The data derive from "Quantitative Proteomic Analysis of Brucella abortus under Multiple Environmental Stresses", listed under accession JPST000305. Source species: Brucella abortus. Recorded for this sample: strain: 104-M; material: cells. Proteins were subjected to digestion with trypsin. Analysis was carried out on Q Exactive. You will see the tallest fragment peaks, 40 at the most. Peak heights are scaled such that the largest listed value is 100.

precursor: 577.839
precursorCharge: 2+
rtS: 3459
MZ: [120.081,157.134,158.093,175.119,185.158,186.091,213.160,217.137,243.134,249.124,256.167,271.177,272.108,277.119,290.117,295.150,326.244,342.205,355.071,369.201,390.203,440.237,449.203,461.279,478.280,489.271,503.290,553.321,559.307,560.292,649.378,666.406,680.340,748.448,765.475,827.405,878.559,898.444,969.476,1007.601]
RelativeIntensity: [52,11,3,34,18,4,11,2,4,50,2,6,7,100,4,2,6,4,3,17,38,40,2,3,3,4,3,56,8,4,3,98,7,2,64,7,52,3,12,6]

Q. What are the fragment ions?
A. F immonium at 120.081; y1-NH3 at 158.093; y1 at 175.119; internal-LV at 213.160; internal-EL at 243.134; a2 at 249.124; b2 at 277.119; y2-NH3 at 295.150; internal-LVL at 326.244; internal-ELV at 342.205; y3 at 369.201; b3 at 390.203; y4 at 440.237; a4 at 461.279; b4 at 489.271; y5 at 553.321; y6-NH3 at 649.378; y6 at 666.406; y7-NH3 at 748.448; y7 at 765.475; y8 at 878.559; y9 at 1007.601

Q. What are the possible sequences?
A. FELVLLAGHR
Probability: 99%

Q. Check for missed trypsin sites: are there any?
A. No.